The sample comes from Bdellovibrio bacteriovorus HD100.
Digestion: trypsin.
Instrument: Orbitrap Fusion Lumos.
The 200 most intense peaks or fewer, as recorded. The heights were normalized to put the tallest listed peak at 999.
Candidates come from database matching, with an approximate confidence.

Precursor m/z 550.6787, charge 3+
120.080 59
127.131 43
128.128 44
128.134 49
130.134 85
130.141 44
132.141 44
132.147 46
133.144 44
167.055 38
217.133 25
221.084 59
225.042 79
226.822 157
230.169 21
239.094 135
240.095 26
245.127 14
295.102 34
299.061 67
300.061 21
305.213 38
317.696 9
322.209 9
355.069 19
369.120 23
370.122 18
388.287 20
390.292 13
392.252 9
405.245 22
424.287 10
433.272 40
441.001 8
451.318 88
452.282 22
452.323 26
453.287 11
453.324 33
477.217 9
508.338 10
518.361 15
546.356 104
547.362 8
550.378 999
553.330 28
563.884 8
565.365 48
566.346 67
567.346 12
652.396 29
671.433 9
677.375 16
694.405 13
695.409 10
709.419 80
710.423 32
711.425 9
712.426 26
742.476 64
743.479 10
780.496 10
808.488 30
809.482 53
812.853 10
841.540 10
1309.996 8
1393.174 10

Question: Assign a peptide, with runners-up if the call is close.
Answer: (tmtpro)-GALPVVPFNK(tmtpro)
Estimated probability: 99%
Next best: n/a

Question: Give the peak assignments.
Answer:
120.080	immonium F
127.131	reporter ion
128.128	reporter ion
128.134	reporter ion
130.134	reporter ion
130.141	reporter ion
132.141	reporter ion
132.147	reporter ion
133.144	reporter ion
305.213	intact tag
405.245	y4²⁺
433.272	b2
451.318	y1
452.323	y1 13C
518.361	a3
546.356	b3
547.362	b3 13C
565.365	y2
712.426	y3
742.476	b5
743.479	b5 13C
809.482	y4
841.540	b6

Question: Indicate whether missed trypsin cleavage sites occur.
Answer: Missed sites: 0.

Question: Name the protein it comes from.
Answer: Thiol oxidoreductase (Bd0577, Q6MQA2), residues 105 to 114.

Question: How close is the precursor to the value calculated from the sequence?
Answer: The error is -1.1 ppm relative to the theoretical m/z of 550.6793.

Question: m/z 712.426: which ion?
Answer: m/z 712.426 is assigned as y3, that is, the last 3 residues (FNK), charge 1+.